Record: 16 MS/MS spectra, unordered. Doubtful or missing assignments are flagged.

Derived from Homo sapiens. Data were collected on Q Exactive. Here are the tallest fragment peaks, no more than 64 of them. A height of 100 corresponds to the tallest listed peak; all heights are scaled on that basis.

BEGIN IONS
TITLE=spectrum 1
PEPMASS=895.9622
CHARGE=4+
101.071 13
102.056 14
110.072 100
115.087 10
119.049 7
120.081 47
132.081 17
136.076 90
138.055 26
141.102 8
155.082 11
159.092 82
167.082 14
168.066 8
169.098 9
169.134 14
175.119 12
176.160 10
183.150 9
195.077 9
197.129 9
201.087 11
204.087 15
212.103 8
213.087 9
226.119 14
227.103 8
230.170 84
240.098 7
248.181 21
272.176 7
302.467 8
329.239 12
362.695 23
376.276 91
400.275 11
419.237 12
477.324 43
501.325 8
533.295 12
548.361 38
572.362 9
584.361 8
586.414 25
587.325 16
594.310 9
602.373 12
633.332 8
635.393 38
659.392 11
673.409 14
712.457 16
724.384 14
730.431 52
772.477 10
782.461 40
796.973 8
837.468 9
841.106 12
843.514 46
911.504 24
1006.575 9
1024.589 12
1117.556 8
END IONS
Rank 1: [TMT6plex]-VATTAGLYGSNLMEHTEIDHWLEFSATK[TMT6plex] picked at isotope +1
Match confidence: very likely
Other candidates: [TMT6plex]-VATTAGLYGSN[Deamidated]LMEHTEIDHWLEFSATK[TMT6plex] (long shot)
A deamidated peptide is hard to tell from a heavier isotope of the unmodified one.
Formula: C155[13C]8H249N37[15N]2O49S
Share of listed intensity explained: 64%
Protein's organism: Homo sapiens
Measured neutral mass: 3579.820 Da (M+1 peak)
Residues whose order the peaks leave open: G9-W21
Peak assignments (top candidate):
Imm-E	102.056
Imm-H	110.072
Imm-F	120.081
Imm-Y	136.076
Imm-W	159.092
intact tag	230.170
b1	329.239
y1	376.276
b2	400.275
y2	477.324
b3	501.325
y3	548.361
b4-18	584.361
b4	602.373
y4	635.393
b5	673.409
b6	730.431
y5	782.461
b7	843.514
y6	911.504
b8	1006.575
y7	1024.589

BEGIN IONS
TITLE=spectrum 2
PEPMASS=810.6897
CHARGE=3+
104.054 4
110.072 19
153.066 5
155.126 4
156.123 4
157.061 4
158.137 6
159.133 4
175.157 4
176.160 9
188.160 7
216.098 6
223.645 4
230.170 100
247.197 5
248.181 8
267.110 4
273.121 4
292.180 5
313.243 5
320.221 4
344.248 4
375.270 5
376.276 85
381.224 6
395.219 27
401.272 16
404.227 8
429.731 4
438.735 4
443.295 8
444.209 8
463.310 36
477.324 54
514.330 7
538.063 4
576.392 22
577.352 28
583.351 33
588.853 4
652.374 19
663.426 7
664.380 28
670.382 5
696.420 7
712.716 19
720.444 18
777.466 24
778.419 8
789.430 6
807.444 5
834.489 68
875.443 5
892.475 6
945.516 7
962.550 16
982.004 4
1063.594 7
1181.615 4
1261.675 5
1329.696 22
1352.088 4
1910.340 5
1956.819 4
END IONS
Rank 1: [TMT6plex]-GRAS[Phospho]SHS[Phospho]S[Phospho]QTQGGGSVTK[TMT6plex]
Match confidence: very likely
Other candidates: [TMT6plex]-GRASS[Phospho]HS[Phospho]S[Phospho]QTQGGGSVTK[TMT6plex] (long shot)
Same sequence; the site is what is uncertain.
Formula: C83[13C]8H157N28[15N]2O41P3
Share of listed intensity explained: 58%
Protein's organism: Homo sapiens
Measured neutral mass: 2429.047 Da
Residues whose order the peaks leave open: G1-R2, S4-Q9
Peak assignments (top candidate):
Imm-H	110.072
intact tag	230.170
b4-98^2	292.180
y1	376.276
b6-98^2	404.227
b2	443.295
b6-18^2	444.209
y2	477.324
b3	514.330
y3	576.392
b4-98	583.351
y4	663.426
b5-98	670.382
y5	720.444
y6	777.466
b6-98	807.444
y7	834.489
y8-17	945.516
y8	962.550
y9	1063.594
b17-98	1956.819

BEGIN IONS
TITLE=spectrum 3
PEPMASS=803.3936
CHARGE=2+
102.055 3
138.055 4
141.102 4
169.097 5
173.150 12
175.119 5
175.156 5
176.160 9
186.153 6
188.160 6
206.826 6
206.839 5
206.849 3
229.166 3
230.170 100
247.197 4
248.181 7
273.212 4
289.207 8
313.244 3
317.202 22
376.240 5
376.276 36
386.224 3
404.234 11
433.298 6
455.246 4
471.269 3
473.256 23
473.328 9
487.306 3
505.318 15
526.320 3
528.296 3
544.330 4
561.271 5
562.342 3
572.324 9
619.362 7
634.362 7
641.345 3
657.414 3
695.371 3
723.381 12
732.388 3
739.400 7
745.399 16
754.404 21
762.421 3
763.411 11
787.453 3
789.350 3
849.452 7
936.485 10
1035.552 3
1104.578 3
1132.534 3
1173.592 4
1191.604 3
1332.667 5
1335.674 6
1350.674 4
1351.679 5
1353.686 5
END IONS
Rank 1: [TMT6plex]-SSS[Phospho]VSSQEEK[TMT6plex]
Match confidence: near certain
Formula: C57[13C]8H111N14[15N]2O28P
Share of listed intensity explained: 59%
Protein's organism: Homo sapiens
Measured neutral mass: 1604.773 Da
Residues whose order the peaks leave open: none
Peak assignments:
Imm-E	102.055
intact tag	230.170
a1	289.207
b1	317.202
a2	376.240
y1	376.276
b2-18	386.224
b2	404.234
b3-98	473.256
y2-18	487.306
y2	505.318
b4-98	572.324
y3	634.362
y4-17	745.399
prec-98^2	754.404
y4	762.421
y5	849.452
y6	936.485
y7	1035.552
y8-98	1104.578
b9-98	1132.534
y9-98	1191.604

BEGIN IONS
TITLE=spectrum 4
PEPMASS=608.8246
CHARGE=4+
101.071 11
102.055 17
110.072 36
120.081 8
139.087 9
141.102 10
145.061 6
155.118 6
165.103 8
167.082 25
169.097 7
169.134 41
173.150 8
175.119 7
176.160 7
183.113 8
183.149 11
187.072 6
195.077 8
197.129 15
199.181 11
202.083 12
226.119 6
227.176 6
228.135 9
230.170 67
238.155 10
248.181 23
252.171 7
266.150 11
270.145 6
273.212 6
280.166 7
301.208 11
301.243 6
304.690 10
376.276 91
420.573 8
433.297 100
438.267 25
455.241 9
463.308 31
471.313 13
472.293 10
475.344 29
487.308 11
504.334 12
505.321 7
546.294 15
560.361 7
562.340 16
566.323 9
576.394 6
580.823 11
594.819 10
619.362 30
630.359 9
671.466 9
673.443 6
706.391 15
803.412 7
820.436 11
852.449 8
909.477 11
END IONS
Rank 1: [TMT6plex]-AHQGTGAGIS[Phospho]PVILNSGEGK[TMT6plex] picked at isotope +1
Match confidence: near certain
Formula: C96[13C]8H174N27[15N]2O35P
Share of listed intensity explained: 62%
Protein's organism: Homo sapiens
Measured neutral mass: 2431.269 Da (M+1 peak)
Residues whose order the peaks leave open: G4-A7, I9-L14
Peak assignments:
Imm-Q	101.071
Imm-E	102.055
Imm-H	110.072
int. SG	145.061
int. PV-28	169.134
int. GE	187.072
int. PV	197.129
int. IL-28	199.181
int. NS	202.083
int. IL	227.176
int. LN	228.135
intact tag	230.170
a1	273.212
b1	301.208
y1	376.276
y2	433.297
b2	438.267
b8^2	455.241
b10-98^2	546.294
y3	562.340
b3	566.323
b11-98^2	594.819
y4	619.362
y5	706.391
y6-17	803.412
y6	820.436
b7	852.449
b8	909.477

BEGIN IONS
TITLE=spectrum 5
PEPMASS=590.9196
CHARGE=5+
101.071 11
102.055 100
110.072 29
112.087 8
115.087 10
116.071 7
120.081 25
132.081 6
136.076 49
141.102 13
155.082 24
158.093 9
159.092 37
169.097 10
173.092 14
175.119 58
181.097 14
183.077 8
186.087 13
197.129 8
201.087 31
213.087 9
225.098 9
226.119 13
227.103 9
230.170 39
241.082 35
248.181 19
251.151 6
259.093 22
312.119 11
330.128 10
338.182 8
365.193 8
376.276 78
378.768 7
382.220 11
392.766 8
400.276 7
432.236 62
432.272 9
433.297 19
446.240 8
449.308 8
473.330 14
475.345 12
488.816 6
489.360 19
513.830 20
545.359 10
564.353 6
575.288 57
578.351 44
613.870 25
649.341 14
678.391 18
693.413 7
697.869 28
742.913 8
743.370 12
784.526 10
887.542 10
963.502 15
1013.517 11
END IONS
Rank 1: [TMT6plex]-RLTAIIEEAEEAPGARPQLQDAWR picked at isotope +1
Match confidence: near certain
Formula: C126[13C]4H210N37[15N]O40
Share of listed intensity explained: 50%
Protein's organism: Homo sapiens
Measured neutral mass: 2949.562 Da (M+1 peak)
Residues whose order the peaks leave open: R1-I5, G14-R16, P17-D21, A22-W23
Peak assignments:
Imm-Q	101.071
Imm-E	102.055
Imm-R-17	112.087
y1-17	158.093
Imm-W	159.092
y1	175.119
int. APG	226.119
intact tag	230.170
int. EEA-18	312.119
int. EEA	330.128
int. RPQ	382.220
b5^2	392.766
y3	432.236
b6^2	449.308
b7^2	513.830
y15^3	575.288
b8^2	578.351
b9^2	613.870
y11^2	649.341
b10^2	678.391
y12^2	697.869
b11^2	742.913
b5	784.526
y8	1013.517

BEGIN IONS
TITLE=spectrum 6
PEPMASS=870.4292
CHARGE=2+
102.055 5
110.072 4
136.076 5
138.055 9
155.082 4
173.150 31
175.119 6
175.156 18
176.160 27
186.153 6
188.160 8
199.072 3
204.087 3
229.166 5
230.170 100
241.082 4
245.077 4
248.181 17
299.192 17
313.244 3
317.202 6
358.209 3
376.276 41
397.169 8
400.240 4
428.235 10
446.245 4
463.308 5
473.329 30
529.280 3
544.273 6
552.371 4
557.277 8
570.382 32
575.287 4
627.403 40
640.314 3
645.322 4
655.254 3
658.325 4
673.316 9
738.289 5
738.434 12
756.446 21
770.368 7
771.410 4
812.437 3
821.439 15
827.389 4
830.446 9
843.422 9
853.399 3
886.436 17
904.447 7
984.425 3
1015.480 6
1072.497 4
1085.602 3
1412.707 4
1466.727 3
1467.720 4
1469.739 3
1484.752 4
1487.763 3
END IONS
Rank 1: [TMT6plex]-S[Phospho]EETLDEGPPK[TMT6plex]
Match confidence: very likely
Formula: C66[13C]8H121N14[15N]2O29P
Share of listed intensity explained: 57%
Protein's organism: Homo sapiens
Measured neutral mass: 1738.844 Da
Residues whose order the peaks leave open: T4-D6
Peak assignments:
Imm-E	102.055
int. GP	155.082
intact tag	230.170
int. DE	245.077
y1	376.276
b1	397.169
b2-98	428.235
y2	473.329
y3-18	552.371
b3-98	557.277
y3	570.382
y4	627.403
b3	655.254
b4-98	658.325
b4-18	738.289
y5-18	738.434
y5	756.446
b5-98	771.410
prec-98^2	821.439
b6-98	886.436
b7-98	1015.480
b8-98	1072.497
y8	1085.602

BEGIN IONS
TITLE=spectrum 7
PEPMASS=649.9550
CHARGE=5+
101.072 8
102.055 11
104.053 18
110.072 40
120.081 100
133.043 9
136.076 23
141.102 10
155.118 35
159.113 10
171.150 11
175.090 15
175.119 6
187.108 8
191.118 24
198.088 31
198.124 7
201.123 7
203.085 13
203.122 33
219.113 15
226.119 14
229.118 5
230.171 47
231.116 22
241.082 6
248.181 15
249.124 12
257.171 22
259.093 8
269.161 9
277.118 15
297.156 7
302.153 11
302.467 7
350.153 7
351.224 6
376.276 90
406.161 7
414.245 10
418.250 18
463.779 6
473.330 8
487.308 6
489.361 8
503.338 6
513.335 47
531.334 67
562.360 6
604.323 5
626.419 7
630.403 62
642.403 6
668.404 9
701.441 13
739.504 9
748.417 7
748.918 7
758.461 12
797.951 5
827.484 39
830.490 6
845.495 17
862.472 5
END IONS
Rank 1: [TMT6plex]-STLVAGSVVMAFEEVC[Carbamidomethyl]PDRIDLIHK[TMT6plex] picked at isotope +1
Match confidence: near certain
Formula: C138[13C]8H240N34[15N]2O42S2
Share of listed intensity explained: 79%
Protein's organism: Homo sapiens
Measured neutral mass: 3244.739 Da (M+1 peak)
Residues whose order the peaks leave open: S1-T2, V8-E13, P17-D18, R19-D21
Peak assignments:
Imm-E	102.055
Imm-M	104.053
Imm-H	110.072
Imm-F	120.081
Imm-C(cam)	133.043
int. SV-28	159.113
int. MA-28	175.090
int. SV	187.108
int. AF-28	191.118
int. EV-28	201.123
int. MA	203.085
int. VM-28	203.122
int. AF	219.113
int. EV	229.118
intact tag	230.171
int. VM	231.116
int. EE-18	241.082
int. FE-28	249.124
y2^2	257.171
int. EE	259.093
int. FE	277.118
int. VMA	302.153
int. MAF	350.153
y1	376.276
int. FEE	406.161
b2	418.250
a3	503.338
y2	513.335
b3	531.334
y7^2	562.360
y3	626.419
b4	630.403
y9^2	668.404
b5	701.441
y4	739.504
y10^2	748.417
y10^2 13C	748.918
b6	758.461
y11^2	797.951
b7-18	827.484
b7	845.495
y12^2	862.472

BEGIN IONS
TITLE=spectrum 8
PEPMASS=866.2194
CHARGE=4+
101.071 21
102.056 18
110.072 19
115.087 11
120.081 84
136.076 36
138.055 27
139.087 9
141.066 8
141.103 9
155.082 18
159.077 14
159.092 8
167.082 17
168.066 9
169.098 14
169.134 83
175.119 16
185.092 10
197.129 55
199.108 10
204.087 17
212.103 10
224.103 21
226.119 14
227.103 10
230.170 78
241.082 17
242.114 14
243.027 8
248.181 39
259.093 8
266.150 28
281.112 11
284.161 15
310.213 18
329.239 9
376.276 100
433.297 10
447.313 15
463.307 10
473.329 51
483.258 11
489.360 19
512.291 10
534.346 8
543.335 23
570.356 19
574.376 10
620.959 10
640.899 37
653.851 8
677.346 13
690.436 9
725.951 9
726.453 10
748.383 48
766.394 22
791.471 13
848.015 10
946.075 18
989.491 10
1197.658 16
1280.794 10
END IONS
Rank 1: no reliable match
Measured neutral mass: 3460.848 Da

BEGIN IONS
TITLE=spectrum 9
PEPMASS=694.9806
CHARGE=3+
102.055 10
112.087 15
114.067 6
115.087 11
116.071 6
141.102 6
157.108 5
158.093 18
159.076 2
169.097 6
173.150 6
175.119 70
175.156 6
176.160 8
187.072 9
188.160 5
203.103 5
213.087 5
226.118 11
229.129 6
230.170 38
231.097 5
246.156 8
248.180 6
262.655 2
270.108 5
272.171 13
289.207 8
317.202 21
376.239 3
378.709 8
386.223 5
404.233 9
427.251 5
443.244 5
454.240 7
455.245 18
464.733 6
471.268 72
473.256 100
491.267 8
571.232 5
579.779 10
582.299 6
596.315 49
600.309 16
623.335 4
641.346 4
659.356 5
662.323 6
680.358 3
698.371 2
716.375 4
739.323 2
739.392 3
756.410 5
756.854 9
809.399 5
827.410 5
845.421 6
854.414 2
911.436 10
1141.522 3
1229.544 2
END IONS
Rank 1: [TMT6plex]-SSS[Phospho]PAGETEGDREPQAR
Match confidence: very likely
Formula: C77[13C]4H133N25[15N]O36P
Share of listed intensity explained: 74%
Protein's organism: Homo sapiens
Measured neutral mass: 2081.920 Da
Residues whose order the peaks leave open: P4-A5, G6-E7, T8-E9, G10-D11, P14-Q15
Peak assignments:
Imm-E	102.055
Imm-R-17	112.087
int. PA-28	141.102
y1-18	157.108
y1-17	158.093
int. GE-28	159.076
int. PA	169.097
y1	175.119
int. GE	187.072
int. ET-28	203.103
int. ET-18	213.087
int. PQ	226.118
y2-17	229.129
intact tag	230.170
int. ET	231.097
y2	246.156
a1	289.207
b1	317.202
a2	376.239
y6^2	378.709
b2-18	386.223
b2	404.233
y4-17	454.240
y8^2	464.733
y4	471.268
b3-98	473.256
b3	571.232
y10^2	579.779
y5-18	582.299
y5	600.309
b5-98	641.346
prec-98^3	662.323
b6-98	698.371
b5	739.323
y6	756.410
y14^2	756.854
b7-98	827.410
y7-17	854.414
y8-17	911.436
y10-17	1141.522
b11-98	1229.544

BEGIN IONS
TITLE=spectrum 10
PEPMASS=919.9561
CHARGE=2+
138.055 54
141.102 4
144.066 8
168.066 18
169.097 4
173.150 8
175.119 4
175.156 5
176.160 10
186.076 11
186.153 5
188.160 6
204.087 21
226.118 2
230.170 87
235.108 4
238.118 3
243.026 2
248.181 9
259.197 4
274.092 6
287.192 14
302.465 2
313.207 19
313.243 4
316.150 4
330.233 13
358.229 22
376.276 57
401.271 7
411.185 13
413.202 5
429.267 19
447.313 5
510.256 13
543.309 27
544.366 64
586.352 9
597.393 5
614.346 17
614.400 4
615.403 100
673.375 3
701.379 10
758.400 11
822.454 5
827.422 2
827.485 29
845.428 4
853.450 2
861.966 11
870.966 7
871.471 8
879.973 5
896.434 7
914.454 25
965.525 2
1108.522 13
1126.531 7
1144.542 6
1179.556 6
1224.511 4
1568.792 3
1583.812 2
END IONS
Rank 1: [TMT6plex]-GAANASGSS[Phospho]PDAPAK[TMT6plex]
Match confidence: near certain
Formula: C68[13C]8H126N19[15N]2O29P
Share of listed intensity explained: 65%
Protein's organism: Homo sapiens
Measured neutral mass: 1837.898 Da
Residues whose order the peaks leave open: P10-D11
Peak assignments:
int. AP-28	141.102
int. AP	169.097
intact tag	230.170
a1	259.197
b1	287.192
a2	330.233
b2	358.229
y1	376.276
a3	401.271
b3	429.267
y2	447.313
b4	543.309
y3	544.366
a5	586.352
y4-18	597.393
b5	614.346
y4	615.403
a6	673.375
b6	701.379
b7	758.400
b8-18	827.422
y6	827.485
b8	845.428
prec-98^2	870.966
prec-98^2 13C	871.471
b9-98	914.454
b11-98	1126.531
b11	1224.511

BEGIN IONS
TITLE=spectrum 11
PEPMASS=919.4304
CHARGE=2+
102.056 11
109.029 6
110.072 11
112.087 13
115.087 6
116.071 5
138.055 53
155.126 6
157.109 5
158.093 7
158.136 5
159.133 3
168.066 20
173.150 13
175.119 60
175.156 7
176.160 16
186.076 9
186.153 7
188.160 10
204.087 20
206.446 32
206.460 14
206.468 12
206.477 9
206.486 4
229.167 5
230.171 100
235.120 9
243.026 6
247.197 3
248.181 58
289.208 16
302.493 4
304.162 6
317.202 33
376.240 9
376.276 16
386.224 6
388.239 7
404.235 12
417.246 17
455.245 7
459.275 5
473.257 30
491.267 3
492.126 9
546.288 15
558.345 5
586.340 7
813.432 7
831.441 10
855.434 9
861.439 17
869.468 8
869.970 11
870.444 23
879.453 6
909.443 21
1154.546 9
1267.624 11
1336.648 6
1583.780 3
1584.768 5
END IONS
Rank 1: [TMT6plex]-SSS[Phospho]LGSTPHEELER
Match confidence: very likely
Formula: C70[13C]4H122N20[15N]O31P
Share of listed intensity explained: 49%
Protein's organism: Homo sapiens
Measured neutral mass: 1836.846 Da
Residues whose order the peaks leave open: G5-T7, P8-E10
Peak assignments:
Imm-E	102.056
Imm-H	110.072
Imm-R-17	112.087
y1-18	157.109
y1-17	158.093
y1	175.119
intact tag	230.171
a1	289.208
y2	304.162
b1	317.202
a2	376.240
b2-18	386.224
b2	404.235
y3	417.246
b3-98	473.257
y4	546.288
b4-98	586.340
b7-98	831.441
prec-98^2	870.444
y7	909.443
y10	1154.546
y11	1267.624
y12-98	1336.648

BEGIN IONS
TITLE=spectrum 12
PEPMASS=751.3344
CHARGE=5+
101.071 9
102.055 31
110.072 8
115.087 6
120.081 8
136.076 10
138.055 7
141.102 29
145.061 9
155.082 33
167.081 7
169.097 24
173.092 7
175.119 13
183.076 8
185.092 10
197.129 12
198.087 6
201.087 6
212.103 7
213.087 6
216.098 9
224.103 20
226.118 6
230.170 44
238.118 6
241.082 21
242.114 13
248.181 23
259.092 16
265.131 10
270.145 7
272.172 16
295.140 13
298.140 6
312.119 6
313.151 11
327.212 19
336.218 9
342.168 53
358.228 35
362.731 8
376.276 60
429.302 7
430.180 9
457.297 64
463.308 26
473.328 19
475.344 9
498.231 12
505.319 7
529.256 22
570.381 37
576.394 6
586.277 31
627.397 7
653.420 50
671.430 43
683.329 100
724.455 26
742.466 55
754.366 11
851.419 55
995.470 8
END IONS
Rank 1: unknown
Measured neutral mass: 3751.636 Da

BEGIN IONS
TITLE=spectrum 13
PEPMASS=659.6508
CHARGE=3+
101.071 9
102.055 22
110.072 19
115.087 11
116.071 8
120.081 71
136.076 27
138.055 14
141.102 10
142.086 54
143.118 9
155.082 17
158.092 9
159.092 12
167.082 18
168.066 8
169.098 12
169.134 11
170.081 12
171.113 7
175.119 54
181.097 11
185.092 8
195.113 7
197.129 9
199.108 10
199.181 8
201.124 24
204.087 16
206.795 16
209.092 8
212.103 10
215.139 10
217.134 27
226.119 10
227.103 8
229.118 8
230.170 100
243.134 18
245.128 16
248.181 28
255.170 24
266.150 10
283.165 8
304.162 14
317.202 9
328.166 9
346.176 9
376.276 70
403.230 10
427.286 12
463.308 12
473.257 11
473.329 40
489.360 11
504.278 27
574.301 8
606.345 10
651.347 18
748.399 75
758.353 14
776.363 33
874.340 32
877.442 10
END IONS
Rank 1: [TMT6plex]-SS[Phospho]STSDILEPFTVER
Match confidence: toss-up
Other candidates: [TMT6plex]-SSS[Phospho]TSDILEPFTVER (long shot); [TMT6plex]-SSSTS[Phospho]DILEPFTVER (long shot); [TMT6plex]-SSST[Phospho]SDILEPFTVER (long shot)
Same sequence; the site is what is uncertain.
Protein's organism: Homo sapiens
Measured neutral mass: 1975.931 Da
Peak assignments (top candidate):
Imm-E	102.055
Imm-F	120.081
y1-17	158.092
y1	175.119
intact tag	230.170
y2	304.162
b1	317.202
int. PFT-18	328.166
int. PFT	346.176
y3	403.230
b3-98	473.257
y4	504.278
b4-98	574.301
y5	651.347
y6	748.399
b6-98	776.363
b6	874.340
y7	877.442

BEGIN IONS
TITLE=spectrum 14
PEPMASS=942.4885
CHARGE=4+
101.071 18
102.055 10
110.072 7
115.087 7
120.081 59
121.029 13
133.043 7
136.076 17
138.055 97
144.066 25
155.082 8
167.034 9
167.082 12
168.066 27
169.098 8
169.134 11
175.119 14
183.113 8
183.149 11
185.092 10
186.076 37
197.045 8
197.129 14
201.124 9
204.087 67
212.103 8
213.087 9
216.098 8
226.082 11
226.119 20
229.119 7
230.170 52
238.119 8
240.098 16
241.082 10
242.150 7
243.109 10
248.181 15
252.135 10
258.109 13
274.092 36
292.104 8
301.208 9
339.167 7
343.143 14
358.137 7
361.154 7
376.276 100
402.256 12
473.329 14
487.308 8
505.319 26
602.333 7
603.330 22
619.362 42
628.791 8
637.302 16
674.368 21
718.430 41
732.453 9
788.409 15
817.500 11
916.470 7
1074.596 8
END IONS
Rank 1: unidentified
Measured neutral mass: 3765.925 Da

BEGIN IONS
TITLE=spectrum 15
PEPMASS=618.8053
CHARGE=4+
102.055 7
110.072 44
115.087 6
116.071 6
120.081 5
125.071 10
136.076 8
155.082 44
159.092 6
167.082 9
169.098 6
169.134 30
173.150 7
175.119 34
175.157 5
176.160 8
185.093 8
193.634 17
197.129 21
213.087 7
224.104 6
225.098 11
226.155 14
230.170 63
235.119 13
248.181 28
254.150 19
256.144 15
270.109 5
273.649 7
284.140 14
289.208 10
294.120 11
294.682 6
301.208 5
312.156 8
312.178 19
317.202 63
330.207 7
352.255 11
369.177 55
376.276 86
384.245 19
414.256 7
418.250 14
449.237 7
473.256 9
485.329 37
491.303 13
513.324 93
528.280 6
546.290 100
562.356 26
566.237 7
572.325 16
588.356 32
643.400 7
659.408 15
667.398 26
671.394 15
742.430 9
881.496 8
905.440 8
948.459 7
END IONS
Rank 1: [TMT6plex]-SPVPGVDPVVSHS[Phospho]PFDPHHR
Match confidence: likely
Other candidates: [TMT6plex]-SPVPGVDPVVS[Phospho]HSPFDPHHR (long shot)
Same sequence; the site is what is uncertain.
Protein's organism: Homo sapiens
Measured neutral mass: 2471.192 Da
Peak assignments (top candidate):
Imm-H	110.072
Imm-F	120.081
y1	175.119
intact tag	230.170
int. VPG	254.150
y4^2	273.649
a1	289.208
int. VDP	312.156
y2	312.178
b1	317.202
int. PGVD	369.177
b2	414.256
y3	449.237
a3	485.329
b3	513.324
y4-18	528.280
y4	546.290
b5	667.398
b7	881.496
y7	905.440

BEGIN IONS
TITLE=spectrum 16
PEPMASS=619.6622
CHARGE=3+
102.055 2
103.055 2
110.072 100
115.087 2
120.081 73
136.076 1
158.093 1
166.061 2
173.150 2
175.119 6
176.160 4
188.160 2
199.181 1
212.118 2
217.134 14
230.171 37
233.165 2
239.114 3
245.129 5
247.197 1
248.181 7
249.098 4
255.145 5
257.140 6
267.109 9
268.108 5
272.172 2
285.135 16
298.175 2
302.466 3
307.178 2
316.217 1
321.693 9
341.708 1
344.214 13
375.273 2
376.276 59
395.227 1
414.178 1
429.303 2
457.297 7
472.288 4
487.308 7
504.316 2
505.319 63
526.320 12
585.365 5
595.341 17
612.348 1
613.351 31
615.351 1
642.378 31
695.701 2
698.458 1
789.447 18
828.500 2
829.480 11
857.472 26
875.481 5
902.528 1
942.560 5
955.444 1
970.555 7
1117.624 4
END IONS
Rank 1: [TMT6plex]-NLS[Phospho]SPFIFHEK[TMT6plex]
Match confidence: likely
Other candidates: [TMT6plex]-NLSS[Phospho]PFIFHEK[TMT6plex] (long shot)
Same sequence; the site is what is uncertain.
Protein's organism: Homo sapiens
Measured neutral mass: 1855.965 Da
Peak assignments (top candidate):
Imm-E	102.055
Imm-H	110.072
Imm-F	120.081
int. PF-28	217.134
intact tag	230.171
int. HE-28	239.114
int. PF	245.129
int. HE-18	249.098
int. FH-28	257.140
int. HE	267.109
int. FH	285.135
a1	316.217
y3^2	321.693
b1	344.214
y1	376.276
y4^2	395.227
int. FHE	414.178
a2	429.303
b2	457.297
y2-18	487.308
y2	505.319
b3-98	526.320
b4-98	613.351
y3	642.378
y4	789.447
b6-98	857.472
y5	902.528
b6	955.444
b7-98	970.555
b8-98	1117.624